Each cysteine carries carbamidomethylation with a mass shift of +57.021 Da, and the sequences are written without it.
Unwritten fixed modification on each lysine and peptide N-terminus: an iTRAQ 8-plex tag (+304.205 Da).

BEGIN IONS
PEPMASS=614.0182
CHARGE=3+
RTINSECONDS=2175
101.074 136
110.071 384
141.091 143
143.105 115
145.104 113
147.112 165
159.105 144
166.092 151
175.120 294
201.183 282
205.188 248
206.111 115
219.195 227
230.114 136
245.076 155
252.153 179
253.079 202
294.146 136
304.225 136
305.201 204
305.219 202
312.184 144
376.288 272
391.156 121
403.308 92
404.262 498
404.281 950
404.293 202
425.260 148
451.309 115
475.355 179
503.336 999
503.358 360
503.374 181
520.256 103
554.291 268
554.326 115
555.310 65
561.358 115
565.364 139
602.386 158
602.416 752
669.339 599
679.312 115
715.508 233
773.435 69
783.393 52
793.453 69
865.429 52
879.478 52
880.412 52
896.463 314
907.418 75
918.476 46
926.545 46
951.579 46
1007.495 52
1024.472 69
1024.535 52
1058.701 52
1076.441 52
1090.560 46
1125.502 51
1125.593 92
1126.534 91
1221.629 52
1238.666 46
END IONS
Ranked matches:
- VVVITQNIDELHR: almost certain
Molecular formula: C74[13C]7H138N23[15N]O24
Monoisotopic mass: 1839.0521 Da
Share of listed intensity explained: 43%
Bonds covered: 10 of 12
Species: Rattus norvegicus
Observed mass: 1839.033 Da
Residues whose order the peaks leave open: N7-I8, D9-E10
Annotated peaks:
175.120,y1
312.184,y2
425.260,y3
669.339,y5
896.463,y7
1024.535,y8
1125.593,y9
1238.666,y10
404.281,b1
503.358,b2
602.416,b3
715.508,b4
1007.495,y8-17
554.291,y9-18^2+
1221.629,y10-17
376.288,a1
475.355,a2
230.114,int(TQ)
110.071,imm. H

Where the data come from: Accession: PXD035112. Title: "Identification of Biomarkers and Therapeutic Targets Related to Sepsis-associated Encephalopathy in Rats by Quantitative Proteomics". The biological material was derived from Rattus norvegicus. Sample details: strain: Sprague-Dawley; material: whole brain tissue; time: 24 h after surgery; mixed groups: cecal ligation and puncture sepsis and sham surgery. Enzyme used for proteolysis: trypsin. The instrument used was TripleTOF 5600.